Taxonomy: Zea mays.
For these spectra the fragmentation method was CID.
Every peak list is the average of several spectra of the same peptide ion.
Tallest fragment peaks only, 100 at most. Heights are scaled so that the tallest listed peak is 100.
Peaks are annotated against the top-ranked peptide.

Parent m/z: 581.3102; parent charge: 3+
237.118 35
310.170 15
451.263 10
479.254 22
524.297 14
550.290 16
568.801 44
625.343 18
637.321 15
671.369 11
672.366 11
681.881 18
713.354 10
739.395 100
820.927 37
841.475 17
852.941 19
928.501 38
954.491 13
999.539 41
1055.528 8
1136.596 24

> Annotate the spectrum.
* 237.118 = a2
* 310.170 = y2
* 479.254 = int(DLIH)
* 524.297 = y4
* 568.801 = y10^2
* 625.343 = y11^2
* 671.369 = y5
* 681.881 = y12^2
* 739.395 = y13^2
* 820.927 = y14^2
* 841.475 = y7
* 928.501 = y8
* 999.539 = y9
* 1136.596 = y10

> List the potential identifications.
TYDLIHASGLFTLYK 99%